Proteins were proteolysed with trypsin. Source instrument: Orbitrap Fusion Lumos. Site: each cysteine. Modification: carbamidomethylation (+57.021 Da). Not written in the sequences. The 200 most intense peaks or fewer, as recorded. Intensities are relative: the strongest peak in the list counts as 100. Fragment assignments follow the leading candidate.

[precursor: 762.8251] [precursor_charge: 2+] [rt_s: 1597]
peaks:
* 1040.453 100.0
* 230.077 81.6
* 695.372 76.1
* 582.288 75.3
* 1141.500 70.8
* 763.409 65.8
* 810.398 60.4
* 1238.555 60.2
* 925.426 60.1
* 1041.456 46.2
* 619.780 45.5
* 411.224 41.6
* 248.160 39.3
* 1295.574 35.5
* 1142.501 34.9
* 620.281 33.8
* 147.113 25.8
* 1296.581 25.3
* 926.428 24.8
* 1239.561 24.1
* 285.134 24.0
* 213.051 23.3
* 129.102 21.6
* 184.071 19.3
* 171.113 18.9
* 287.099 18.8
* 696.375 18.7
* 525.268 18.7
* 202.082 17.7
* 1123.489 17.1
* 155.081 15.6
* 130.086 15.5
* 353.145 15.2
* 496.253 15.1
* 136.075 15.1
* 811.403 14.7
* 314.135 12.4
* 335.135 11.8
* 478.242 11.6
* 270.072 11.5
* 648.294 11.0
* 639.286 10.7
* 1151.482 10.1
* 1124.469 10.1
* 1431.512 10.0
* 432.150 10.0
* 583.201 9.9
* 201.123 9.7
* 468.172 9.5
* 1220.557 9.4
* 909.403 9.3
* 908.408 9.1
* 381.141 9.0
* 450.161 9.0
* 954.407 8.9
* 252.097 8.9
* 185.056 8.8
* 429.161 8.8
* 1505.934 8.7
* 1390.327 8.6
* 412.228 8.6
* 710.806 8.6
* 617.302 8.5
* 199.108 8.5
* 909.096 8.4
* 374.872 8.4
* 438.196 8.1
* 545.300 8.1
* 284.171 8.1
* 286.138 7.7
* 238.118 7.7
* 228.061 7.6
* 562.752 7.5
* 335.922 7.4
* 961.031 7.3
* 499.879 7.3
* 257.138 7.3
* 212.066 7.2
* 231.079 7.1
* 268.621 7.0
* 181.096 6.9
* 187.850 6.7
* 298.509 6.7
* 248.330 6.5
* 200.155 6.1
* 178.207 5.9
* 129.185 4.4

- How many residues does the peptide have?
  The peptide has 14 residues.

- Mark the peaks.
  y_1 +K 147.113, y_2 +T 248.160, y_3 +Y 411.224, y_4 +N 525.268, y_5 +G 582.288, y_6 +L 695.372, y_7 +D 810.398, y_8 +D 925.426, y_9 +D 1040.453, y_10 +T 1141.500, y_11 +P 1238.555, y_11 2+ 619.780, y_12 +G 1295.574, y_12 2+ 648.294, b_2 +ND 230.077, b_3 +G 287.099, y_1-H2O 129.102, y_1-NH3 130.086, y_10-H2O 1123.489, y_10-NH3 1124.469, y_12-H2O 2+ 639.286, b_2-H2O 212.066, b_2-NH3 213.051, b_3-NH3 270.072, b_5-NH3 468.172, b_6-NH3 583.201, a_2 202.082, int(GP) 155.081, int(LG) 171.113, int(PT-H2O) 181.096, int(PT) 199.108, int(DLG) 286.138, int(PTD) 314.135, int(GNY) 335.135, int(PTDD) 429.161, Imm-Y 136.075, b_2 M+1 231.079, y_3 M+1 412.228, y_11 2+ M+1 620.281, y_6 M+1 696.375, y_7 M+1 811.403, y_8 M+1 926.428, y_9 M+1 1041.456, y_10 M+1 1142.501, y_11 M+1 1239.561, y_12 M+1 1296.581

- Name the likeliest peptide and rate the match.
  1. NDGPTDDDLGNYTK - confident, 99%

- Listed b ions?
  b2 and b3.